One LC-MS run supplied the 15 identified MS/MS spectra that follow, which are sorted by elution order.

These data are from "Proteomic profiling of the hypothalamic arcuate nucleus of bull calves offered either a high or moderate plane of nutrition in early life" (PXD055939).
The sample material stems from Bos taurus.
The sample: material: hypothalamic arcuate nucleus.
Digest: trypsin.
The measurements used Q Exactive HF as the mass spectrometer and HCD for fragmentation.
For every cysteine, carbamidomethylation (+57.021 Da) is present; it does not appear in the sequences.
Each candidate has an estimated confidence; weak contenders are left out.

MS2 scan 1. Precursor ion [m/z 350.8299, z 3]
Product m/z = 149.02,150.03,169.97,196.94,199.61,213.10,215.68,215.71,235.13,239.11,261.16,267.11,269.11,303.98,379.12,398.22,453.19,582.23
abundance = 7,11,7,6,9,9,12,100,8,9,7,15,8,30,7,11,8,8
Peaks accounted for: y2 +NK (261.16) | y3 +H (398.22) | y3²⁺ (199.61) | y4²⁺ +A (235.13) | b2 +HE (267.11) | b3 +W (453.19) | b4 +E (582.23) | a2 (239.11)
First choice: HEWEAHNK (confident)

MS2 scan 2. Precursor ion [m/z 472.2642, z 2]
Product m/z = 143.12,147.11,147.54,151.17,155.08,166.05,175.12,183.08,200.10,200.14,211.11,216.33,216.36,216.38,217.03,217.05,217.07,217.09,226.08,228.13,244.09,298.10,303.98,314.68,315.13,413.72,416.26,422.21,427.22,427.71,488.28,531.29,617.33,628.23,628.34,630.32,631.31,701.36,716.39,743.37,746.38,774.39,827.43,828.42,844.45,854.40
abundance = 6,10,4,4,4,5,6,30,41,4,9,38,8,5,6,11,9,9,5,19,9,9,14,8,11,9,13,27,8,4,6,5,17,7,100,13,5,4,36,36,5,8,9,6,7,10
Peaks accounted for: y1 +K (147.11) | y4 +NQV (488.28) | y5 +E (617.33) | y6 +V (716.39) | y7 +Q (844.45) | b2 +VQ (228.13) | y7-NH3 (827.43) | y7-H2O²⁺ (413.72) | b2-NH3 (211.11) | a2 (200.14)
First choice: VQVENQVK (confident)

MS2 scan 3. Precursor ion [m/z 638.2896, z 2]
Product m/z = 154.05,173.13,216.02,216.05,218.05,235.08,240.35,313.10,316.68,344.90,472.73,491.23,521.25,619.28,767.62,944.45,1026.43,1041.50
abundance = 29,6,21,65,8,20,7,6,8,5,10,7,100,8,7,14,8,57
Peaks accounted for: y4 (491.23) | y5 +Q (619.28) | y8 +PLD (944.45) | y8²⁺ (472.73) | y9 +P (1041.50) | y9²⁺ (521.25) | b2 +SM(ox) (235.08)
First choice: SM(ox)PPLDQPSCK (fairly confident)

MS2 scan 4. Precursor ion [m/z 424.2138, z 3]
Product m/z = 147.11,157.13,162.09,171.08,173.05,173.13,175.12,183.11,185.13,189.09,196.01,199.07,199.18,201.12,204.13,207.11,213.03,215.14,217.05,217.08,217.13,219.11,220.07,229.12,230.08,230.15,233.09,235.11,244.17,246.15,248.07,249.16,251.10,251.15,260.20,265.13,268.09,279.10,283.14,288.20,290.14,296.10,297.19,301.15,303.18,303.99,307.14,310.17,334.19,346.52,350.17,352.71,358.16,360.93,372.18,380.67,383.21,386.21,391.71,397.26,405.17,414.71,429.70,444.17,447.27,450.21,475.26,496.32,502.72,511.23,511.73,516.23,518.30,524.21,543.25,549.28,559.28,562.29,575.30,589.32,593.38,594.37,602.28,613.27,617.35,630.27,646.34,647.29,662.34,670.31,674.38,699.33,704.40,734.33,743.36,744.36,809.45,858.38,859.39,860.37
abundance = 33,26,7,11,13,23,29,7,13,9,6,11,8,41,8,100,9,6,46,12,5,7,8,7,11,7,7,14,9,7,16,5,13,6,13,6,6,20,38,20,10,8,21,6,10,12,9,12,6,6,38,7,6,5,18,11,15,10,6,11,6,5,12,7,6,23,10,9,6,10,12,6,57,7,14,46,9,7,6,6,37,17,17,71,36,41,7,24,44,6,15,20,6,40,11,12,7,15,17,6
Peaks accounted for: y1 +K (147.11) | y2 +L (260.20) | y3 +H (397.26) | y4 +V (496.32) | y5 +P (593.38) | y5²⁺ (297.19) | y7 +SE (809.45) | b2 +ES (217.08) | y6-H2O (704.40) | y6-H2O²⁺ (352.71) | y9-H2O²⁺ (475.26) | y11-H2O²⁺ (562.29) | b2-H2O (199.07) | b5-H2O (444.17) | a2 (189.09)
First choice: ESSGTSEPVHLK (fairly confident)

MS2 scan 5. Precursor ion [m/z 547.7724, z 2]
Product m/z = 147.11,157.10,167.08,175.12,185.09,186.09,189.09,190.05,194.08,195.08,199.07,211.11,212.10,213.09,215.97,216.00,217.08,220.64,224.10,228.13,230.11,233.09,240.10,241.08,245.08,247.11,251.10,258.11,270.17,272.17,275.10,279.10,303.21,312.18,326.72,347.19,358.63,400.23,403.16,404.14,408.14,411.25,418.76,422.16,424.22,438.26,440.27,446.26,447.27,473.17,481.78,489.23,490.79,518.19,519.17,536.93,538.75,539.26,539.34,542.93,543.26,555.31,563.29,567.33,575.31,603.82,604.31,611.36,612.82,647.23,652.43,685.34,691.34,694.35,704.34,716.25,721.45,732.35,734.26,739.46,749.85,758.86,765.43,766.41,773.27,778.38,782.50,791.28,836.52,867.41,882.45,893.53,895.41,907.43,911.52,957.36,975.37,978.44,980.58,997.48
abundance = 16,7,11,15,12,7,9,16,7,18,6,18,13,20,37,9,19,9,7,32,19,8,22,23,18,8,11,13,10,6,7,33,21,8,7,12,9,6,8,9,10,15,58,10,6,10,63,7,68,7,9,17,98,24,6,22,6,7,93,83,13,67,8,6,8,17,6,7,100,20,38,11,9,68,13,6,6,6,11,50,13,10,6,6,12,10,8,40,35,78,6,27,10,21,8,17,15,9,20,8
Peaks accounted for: y1 +K (147.11) | y3 +AE (347.19) | y4 +V (446.26) | y5 +E (575.31) | y6 +E (704.34) | y7 +Y (867.41) | b2 +VQ (228.13) | y8-NH3 (978.44) | y8-H2O²⁺ (489.23) | b2-NH3 (211.11) | precursor-NH3²⁺ (539.26)
First choice: VQYEEVAEK (fairly confident)

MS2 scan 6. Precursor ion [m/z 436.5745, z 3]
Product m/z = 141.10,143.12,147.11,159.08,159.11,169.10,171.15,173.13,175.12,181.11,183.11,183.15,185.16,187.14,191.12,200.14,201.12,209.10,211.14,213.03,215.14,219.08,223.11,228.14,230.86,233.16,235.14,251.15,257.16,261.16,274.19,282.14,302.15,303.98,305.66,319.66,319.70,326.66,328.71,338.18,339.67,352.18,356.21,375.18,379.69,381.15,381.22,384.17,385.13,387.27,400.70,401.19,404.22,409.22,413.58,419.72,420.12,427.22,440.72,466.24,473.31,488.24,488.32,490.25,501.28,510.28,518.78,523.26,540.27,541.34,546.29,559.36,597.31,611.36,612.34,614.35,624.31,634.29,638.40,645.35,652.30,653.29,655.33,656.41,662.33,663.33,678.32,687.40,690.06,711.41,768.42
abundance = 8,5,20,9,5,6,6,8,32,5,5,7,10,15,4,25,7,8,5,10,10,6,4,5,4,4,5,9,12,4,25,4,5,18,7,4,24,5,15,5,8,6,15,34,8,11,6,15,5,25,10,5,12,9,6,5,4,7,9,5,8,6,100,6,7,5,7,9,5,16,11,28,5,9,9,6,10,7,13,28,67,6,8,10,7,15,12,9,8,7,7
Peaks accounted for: y1 +R (175.12) | y2 +V (274.19) | y3 +I (387.27) | y4 +T (488.32) | y5 +A (559.36) | y6 +P (656.41) | y6²⁺ (328.71) | y10²⁺ (518.78) | b2 +AS (159.08) | b4 +LH (409.22) | b5 +G (466.24) | b6 +G (523.26) | b7 +E (652.30) | b7²⁺ (326.66) | b8²⁺ +P (375.18) | y2-NH3 (257.16) | y5-H2O (541.34) | y6-H2O (638.40) | y6-H2O²⁺ (319.70) | y7-NH3 (768.42) | b7-H2O (634.29) | a4 (381.22) | internal PA-CO (141.10) | internal PA (169.10) | internal SL-CO (173.13) | internal SL-H2O (183.11) | internal TI-CO (187.14) | internal SL (201.12) | internal TI (215.14) | internal LH (251.15) | internal SLH (338.18) | internal HGGE (381.15)
First choice: ASLHGGEPATIVR (confident)

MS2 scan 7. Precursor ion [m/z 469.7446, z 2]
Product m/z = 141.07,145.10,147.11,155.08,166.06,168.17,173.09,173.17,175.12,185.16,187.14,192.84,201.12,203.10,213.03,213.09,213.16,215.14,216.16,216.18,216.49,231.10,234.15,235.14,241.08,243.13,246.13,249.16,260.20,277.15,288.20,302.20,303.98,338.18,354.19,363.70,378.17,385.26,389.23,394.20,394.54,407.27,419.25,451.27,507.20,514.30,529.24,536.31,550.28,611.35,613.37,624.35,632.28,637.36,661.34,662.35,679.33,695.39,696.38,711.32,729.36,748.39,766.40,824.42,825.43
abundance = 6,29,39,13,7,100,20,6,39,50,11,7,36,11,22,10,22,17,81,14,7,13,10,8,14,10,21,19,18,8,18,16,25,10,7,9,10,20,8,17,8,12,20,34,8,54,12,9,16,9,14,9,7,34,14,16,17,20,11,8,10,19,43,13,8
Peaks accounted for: y1 +K (147.11) | y2 +I (260.20) | y3 +F (407.27) | y4 +E (536.31) | y5 +T (637.36) | y6 +E (766.40) | b2 +AT (173.09) | y6-H2O (748.39) | b2-H2O (155.08) | a2 (145.10)
First choice: ATETEFIK (confident)

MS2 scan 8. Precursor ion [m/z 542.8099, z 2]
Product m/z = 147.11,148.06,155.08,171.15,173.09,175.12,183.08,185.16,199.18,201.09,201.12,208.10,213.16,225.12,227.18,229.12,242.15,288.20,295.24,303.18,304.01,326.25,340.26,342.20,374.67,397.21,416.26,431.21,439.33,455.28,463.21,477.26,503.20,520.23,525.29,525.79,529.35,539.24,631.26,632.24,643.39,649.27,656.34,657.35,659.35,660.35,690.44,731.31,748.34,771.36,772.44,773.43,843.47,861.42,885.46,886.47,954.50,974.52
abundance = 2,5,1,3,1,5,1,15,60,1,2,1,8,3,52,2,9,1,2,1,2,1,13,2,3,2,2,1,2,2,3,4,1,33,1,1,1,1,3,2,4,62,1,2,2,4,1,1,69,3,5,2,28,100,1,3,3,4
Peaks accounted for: y1 +R (175.12) | y2 +I (288.20) | y3 +Q (416.26) | y4 +L (529.35) | y5 +N (643.39) | y6 +E (772.44) | y7 +A (843.47) | b2 +LQ (242.15) | y8-NH3 (954.50) | y8-H2O²⁺ (477.26) | b2-NH3 (225.12) | b5-NH3 (539.24)
First choice: LQAENLQIR (fairly confident)

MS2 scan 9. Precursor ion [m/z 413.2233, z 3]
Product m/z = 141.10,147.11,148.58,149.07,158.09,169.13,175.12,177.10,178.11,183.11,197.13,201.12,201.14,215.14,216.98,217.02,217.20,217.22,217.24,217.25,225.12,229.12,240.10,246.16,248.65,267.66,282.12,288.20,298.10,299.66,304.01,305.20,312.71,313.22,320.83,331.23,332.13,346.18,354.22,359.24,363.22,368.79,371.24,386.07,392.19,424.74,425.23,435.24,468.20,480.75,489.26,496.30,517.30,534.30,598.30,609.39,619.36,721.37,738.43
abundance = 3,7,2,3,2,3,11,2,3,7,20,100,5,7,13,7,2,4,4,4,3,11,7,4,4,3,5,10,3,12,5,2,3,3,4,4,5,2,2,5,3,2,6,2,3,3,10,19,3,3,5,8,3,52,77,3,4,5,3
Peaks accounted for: y1 +R (175.12) | y2 +A (246.16) | y3 +L (359.24) | y4 +H (496.30) | y4²⁺ (248.65) | y5 +L (609.39) | y5²⁺ (305.20) | y6 +E (738.43) | y1-NH3 (158.09) | y7-H2O²⁺ (424.74) | y7-NH3²⁺ (425.23) | y8-H2O²⁺ (489.26) | b2-H2O (225.12) | a2 (215.14)
First choice: EIEQELHLAR (fairly confident)

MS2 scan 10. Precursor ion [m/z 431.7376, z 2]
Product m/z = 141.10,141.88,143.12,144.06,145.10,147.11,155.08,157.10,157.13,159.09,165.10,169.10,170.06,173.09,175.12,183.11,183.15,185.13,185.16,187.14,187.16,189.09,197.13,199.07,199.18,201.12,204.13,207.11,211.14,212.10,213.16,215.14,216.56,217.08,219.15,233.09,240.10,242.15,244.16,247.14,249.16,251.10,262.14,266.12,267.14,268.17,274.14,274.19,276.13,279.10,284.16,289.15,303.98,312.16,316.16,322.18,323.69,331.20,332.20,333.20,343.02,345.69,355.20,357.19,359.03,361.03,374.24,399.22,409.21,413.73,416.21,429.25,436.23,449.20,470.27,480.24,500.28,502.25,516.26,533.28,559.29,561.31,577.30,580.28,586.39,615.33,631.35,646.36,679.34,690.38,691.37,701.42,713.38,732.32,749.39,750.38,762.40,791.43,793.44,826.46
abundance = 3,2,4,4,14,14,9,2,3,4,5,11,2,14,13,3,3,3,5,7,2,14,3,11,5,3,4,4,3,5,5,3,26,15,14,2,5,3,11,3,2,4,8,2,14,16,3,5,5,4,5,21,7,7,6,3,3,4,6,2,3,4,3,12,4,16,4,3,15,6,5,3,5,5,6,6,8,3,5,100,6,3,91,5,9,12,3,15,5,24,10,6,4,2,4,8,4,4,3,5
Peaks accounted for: y1 +K (147.11) | y2 +D (262.14) | y3 +F (409.21) | y4 +A (480.24) | y5 +P (577.30) | y5²⁺ (289.15) | y6 +L (690.38) | y6²⁺ (345.69) | y7 +T (791.43) | b2 +AT (173.09) | y5-H2O (559.29) | b2-H2O (155.08) | b3-H2O (268.17) | a2 (145.10) | internal PAF (316.16)
First choice: ATLPAFDK (confident)

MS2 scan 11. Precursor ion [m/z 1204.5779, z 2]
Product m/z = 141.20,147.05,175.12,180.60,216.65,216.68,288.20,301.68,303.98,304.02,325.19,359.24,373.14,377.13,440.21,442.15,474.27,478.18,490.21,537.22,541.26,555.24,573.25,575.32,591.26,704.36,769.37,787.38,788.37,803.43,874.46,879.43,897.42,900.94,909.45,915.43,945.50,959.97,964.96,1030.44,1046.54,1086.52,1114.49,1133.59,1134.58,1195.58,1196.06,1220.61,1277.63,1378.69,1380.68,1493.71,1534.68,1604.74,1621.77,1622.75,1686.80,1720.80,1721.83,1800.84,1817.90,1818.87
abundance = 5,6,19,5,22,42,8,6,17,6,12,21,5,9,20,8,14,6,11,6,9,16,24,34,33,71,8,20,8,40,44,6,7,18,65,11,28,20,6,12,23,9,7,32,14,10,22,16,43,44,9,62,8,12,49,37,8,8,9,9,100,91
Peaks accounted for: y1 +R (175.12) | y2 +L (288.20) | y3 +A (359.24) | y4 +D (474.27) | y5 +T (575.32) | y6 +E (704.36) | y7 +V (803.43) | y8 +A (874.46) | y9 +A (945.50) | y10 +T (1046.54) | y11 +S (1133.59) | y12 +S (1220.61) | y13 +G (1277.63) | y14 +T (1378.69) | y15 +D (1493.71) | y16 +Q (1621.77) | y18 +PV (1817.90) | y18²⁺ (909.45) | y19²⁺ +T (959.97) | b5 (490.21) | b6 +T (591.26) | b8 +PV (787.38) | b9 +Q (915.43) | b16 (1534.68) | y16-NH3 (1604.74) | y18-NH3 (1800.84) | y18-NH3²⁺ (900.94) | b6-H2O (573.25) | b8-H2O (769.37) | b9-H2O (897.42) | b11-NH3 (1114.49) | b18-H2O (1686.80) | precursor-H2O²⁺ (1195.58) | precursor-NH3²⁺ (1196.06) | internal PVQ (325.19) | internal SSSD (377.13) | internal PVQD (440.21) | internal PVQDT (541.26)
First choice: LSSSDTPVQDTGSSTAAVETDALR (confident)

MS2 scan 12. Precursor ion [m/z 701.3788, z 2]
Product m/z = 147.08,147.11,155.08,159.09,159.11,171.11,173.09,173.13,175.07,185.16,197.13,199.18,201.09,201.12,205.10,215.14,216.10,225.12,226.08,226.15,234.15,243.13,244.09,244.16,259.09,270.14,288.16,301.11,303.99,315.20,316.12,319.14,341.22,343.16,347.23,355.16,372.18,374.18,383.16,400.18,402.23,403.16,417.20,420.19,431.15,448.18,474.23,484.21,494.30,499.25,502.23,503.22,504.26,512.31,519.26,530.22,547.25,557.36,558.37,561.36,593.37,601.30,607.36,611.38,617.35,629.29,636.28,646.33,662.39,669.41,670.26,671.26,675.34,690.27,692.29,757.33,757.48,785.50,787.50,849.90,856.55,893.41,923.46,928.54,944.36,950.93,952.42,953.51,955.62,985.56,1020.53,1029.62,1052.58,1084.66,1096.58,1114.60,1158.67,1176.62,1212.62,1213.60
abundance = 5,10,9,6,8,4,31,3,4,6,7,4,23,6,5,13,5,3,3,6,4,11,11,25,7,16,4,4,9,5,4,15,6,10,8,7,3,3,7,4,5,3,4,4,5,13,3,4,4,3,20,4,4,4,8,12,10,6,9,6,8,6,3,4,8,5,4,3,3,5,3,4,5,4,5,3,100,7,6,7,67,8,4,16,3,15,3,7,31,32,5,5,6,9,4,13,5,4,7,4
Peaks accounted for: y1 +K (147.11) | y4 +DIE (504.26) | y5 +L (617.35) | y8 +PTI (928.54) | y9 +G (985.56) | y10 +E (1114.60) | b2 +SS (175.07) | b3 +L (288.16) | b4 +E (417.20) | y10-H2O (1096.58) | b3-H2O (270.14) | a2 (147.08)
First choice: SSLEGPTILDIEK (fairly confident)
Apparently also in the isolation window: FGNEVVPVTITVK, charge 2, m/z 701.90; its peaks: b2 (205.10) | b3 (319.14) | y3 (347.23) | b4 (448.18) | b5 (547.25) | y5 (561.36) | y7 (757.48) | y8 (856.55) | y9 (955.62) | y10 (1084.66)

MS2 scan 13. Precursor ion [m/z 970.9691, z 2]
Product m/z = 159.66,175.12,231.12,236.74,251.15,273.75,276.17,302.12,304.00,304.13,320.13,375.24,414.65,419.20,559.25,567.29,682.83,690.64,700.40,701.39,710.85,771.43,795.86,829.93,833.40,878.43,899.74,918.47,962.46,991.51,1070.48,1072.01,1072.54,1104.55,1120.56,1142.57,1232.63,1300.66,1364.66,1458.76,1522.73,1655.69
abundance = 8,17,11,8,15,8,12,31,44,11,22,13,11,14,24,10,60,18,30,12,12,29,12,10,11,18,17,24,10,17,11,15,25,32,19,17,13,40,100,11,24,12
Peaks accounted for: y1 +R (175.12) | y2 +T (276.17) | y3 +V (375.24) | y6 +PEV (700.40) | y7 +A (771.43) | y8 +M(ox) (918.47) | y9 +W (1104.55) | y11 +PY (1364.66) | y11²⁺ (682.83) | y13 +GT (1522.73) | b3 +STM (320.13) | b4 +V (419.20) | y11-CH4SO (1300.66) | b3-H2O (302.12) | b6-H2O (559.25) | precursor-NH3²⁺ (962.46) | internal MV (231.12)
First choice: STMVGTPYWM(ox)APEVVTR (confident)

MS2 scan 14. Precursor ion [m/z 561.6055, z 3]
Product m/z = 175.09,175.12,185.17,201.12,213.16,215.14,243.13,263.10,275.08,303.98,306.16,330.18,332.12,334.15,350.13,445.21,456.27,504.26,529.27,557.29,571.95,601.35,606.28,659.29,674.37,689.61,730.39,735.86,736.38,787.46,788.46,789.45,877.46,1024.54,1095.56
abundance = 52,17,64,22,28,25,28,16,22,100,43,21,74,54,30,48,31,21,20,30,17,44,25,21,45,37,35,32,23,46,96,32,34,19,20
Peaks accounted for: y5 (601.35) | y6 +E (730.39) | y7 +F (877.46) | y8 +F (1024.54) | y9 +A (1095.56) | b2 +CN (275.08) | b6 (659.29) | y8-NH3²⁺ (504.26)
First choice: CNLEAAFFEGHFLK (fairly confident)

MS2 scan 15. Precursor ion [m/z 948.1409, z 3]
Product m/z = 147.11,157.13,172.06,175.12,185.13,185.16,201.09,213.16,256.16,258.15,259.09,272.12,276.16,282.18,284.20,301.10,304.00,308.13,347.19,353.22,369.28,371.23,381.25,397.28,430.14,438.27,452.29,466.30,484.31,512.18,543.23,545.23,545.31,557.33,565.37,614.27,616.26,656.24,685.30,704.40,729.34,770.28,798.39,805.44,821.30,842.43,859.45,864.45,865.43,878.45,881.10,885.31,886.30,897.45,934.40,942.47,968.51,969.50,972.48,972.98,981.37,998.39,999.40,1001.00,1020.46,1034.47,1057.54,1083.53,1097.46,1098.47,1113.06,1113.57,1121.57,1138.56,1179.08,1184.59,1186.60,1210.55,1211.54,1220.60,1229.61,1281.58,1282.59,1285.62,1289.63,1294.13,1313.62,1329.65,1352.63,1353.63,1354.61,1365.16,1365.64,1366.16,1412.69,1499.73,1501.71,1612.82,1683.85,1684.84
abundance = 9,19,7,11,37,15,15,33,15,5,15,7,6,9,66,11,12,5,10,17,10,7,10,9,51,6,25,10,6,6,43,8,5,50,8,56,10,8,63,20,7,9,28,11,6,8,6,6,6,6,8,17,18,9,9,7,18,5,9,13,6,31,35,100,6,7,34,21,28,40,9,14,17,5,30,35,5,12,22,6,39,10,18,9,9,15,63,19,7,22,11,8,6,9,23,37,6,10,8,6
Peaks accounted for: y1 +R (175.12) | y4 +QLE (545.31) | y12 (1501.71) | y14²⁺ +II (864.45) | y16²⁺ +SE (972.48) | y17²⁺ +G (1001.00) | y18²⁺ +I (1057.54) | y19²⁺ +Q (1121.57) | y20²⁺ +D (1179.08) | y21²⁺ +T (1229.61) | y22²⁺ +E (1294.13) | y23²⁺ +A (1329.65) | y24²⁺ +A (1365.16) | b2 +IA (185.13) | b3 +A (256.16) | b7 (729.34) | b8 +I (842.43) | y19-NH3²⁺ (1113.06) | y21-H2O²⁺ (1220.60) | y22-NH3²⁺ (1285.62) | b20-NH3²⁺ (1083.53) | a2 (157.13) | precursor-NH3³⁺ (942.47) | internal IGS (258.15) | internal AAE (272.12) | y16²⁺ isotope (972.98)
First choice: IAAETDQIGSEIIEELGEQRDQLER (confident)